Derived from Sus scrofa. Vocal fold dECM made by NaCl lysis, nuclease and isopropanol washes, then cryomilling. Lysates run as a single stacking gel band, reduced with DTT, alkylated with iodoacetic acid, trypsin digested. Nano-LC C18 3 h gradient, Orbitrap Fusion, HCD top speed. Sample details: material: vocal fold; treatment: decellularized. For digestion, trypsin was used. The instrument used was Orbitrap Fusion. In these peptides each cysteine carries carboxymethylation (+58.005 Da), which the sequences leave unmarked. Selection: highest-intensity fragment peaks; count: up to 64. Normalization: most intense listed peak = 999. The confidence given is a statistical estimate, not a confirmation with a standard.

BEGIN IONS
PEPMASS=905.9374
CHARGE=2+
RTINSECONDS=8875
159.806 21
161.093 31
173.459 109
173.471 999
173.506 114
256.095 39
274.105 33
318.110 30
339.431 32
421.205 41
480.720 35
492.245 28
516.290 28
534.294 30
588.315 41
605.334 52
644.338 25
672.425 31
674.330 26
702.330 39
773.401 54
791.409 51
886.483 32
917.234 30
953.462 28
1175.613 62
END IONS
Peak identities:
* 161.093 = y2 +AA
* 534.294 = b5
* 605.334 = b6 +A
* 791.409 = b7 +W
* 1175.613 = b11
* 516.290 = b5-H2O
* 773.401 = b7-H2O
* 886.483 = b8-H2O
Ranked matches:
1) LASYVAWIDGVMADSAAA (high)
Theoretical neutral mass: 1809.8607 Da
Share of listed intensity explained: 17%
Bonds covered: 5 of 17
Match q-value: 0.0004
From protein: Complement factor D (CFD, P51779)
Residues: 242-259
Species: Sus scrofa
Observed mass: 1809.860 Da
Order not shown by the fragments: L1-V5, I8-V11, M12-A16